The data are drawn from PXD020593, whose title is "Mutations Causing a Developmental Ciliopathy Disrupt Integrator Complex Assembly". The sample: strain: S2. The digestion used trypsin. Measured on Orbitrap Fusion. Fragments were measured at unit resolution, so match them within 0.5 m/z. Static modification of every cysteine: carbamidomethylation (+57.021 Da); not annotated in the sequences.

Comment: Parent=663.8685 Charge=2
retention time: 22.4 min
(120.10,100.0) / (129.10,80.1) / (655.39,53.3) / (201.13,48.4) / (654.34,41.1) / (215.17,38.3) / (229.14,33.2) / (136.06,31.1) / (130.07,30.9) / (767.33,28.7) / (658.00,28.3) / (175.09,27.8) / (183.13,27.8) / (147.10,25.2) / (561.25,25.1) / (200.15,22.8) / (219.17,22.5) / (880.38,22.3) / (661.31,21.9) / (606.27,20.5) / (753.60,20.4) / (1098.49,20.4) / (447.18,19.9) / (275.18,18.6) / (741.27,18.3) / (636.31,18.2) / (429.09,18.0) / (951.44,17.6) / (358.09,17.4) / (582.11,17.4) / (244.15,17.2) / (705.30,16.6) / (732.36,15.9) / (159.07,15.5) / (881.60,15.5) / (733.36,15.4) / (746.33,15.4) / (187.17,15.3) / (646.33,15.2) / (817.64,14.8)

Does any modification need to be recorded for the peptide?
No modifications to list.

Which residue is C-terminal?
Lysine (K)

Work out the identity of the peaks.
mz,ion
147.10,y1 +K
275.18,y2 +K
654.34,y5 +YTD
767.33,y6 +L
880.38,y7 +L
951.44,y8 +A
1098.49,y9 +F
229.14,b2 +EV
447.18,b4 +FA
129.10,y1-H2O
636.31,y5-H2O
358.09,b3-H2O
429.09,b4-H2O
201.13,a2
120.10,imm F
136.06,imm Y

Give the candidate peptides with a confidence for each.
EVFALLYTDKK (confident)

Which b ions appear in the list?
b2 and b4.

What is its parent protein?
DNA methyltransferase 1-associated protein 1 (DMAP1, Q7K3D8, Drosophila melanogaster), residues 48 to 58.